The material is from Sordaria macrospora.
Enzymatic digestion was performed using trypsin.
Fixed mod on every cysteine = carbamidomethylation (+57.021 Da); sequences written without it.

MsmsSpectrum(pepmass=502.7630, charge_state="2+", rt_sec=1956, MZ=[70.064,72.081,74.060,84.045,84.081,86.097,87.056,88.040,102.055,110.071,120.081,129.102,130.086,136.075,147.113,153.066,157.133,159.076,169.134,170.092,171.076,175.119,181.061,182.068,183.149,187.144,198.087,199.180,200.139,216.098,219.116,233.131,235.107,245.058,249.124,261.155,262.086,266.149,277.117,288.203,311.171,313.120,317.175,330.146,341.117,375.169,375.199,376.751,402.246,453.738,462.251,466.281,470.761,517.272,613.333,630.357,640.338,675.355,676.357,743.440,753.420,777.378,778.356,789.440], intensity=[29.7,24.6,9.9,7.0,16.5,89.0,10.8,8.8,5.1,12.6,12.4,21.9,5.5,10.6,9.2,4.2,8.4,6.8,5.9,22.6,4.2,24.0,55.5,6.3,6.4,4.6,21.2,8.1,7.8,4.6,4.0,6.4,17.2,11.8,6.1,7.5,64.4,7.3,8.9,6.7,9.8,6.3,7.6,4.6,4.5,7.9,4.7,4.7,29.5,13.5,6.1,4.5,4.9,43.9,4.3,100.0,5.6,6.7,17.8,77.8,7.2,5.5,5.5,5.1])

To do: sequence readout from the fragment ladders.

Converting the precursor at m/z 502.7630 (2+) to neutral mass gives 1003.511 Da.

y series, read from the C-terminus, beginning at water plus a proton (19.018):
y1 175.119: +156.101 = R
y2 288.203: +113.084 = L/I
y3 402.246: +114.043 = N
y4 517.272: +115.026 = D
y5 630.357: +113.085 = L/I
y6 743.440: +113.083 = L/I
The last y ion falls 261.08 short of MH+, which corresponds to maybe C(+57.02) + T, or M(+15.99) + N; order not shown

The b series is read from the N-terminus and starts from a proton (1.007):
b2 262.086: +261.079 = maybe C(+57.02) + T, or M(+15.99) + N; order not shown
b3 375.169: +113.083 = L/I

Result: [261.079 Da]LLDNLR, incomplete where a mass is shown. Each L may be isoleucine.

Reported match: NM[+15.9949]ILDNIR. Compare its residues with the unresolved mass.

261.079 = NM[+15.9949] (calculated 261.078)
Its calculated mass is 1003.512 Da, and the precursor gives 1003.511.

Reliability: very strong, 99%
Marked peaks: y5 (630.357); imm L/I (86.097); y6 (743.440); b2 (262.086); y4 (517.272); y3 (402.246); y1 (175.119); b2-CH4SO (198.087); b2-NH3 (245.058); a1 (87.056); b3-CH4SO (311.171); imm D (88.040); b3 (375.169); y2 (288.203); precursor-CH4SO 2+ (470.761); y5-NH3 (613.333)